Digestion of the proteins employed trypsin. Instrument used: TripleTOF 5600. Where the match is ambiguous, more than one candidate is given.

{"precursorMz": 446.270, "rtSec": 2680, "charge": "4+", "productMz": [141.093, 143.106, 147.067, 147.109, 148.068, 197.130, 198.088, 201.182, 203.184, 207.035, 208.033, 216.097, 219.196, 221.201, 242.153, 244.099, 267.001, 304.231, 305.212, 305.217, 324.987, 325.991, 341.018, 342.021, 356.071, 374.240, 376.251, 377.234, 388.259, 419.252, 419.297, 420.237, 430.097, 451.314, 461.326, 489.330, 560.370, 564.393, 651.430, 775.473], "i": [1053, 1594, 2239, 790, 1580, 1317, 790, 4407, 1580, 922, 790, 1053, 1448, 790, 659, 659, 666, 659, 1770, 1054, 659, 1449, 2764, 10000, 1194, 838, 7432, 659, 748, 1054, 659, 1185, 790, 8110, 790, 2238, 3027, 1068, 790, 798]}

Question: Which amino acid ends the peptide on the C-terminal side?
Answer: Residue: lysine (K).

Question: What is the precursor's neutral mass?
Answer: 1781.051 Da, i.e. (m/z − 1.00728) × 4.

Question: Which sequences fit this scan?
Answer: {"(+304.21)-ALASQLQDSLK(+304.21)": "very strong, 99%"}

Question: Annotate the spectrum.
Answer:
  451.314 y1+
  564.393 y2+
  651.430 y3+
  376.251 b1+
  489.330 b2+
  560.370 b3+
  775.473 b5+
  305.212 intact tag

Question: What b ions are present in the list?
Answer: b1, b2, b3 and b5.

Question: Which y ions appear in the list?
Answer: y1, y2 and y3.

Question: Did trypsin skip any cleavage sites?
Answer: No.

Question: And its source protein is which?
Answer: Vinculin (VCL, P18206), residues 571 to 581.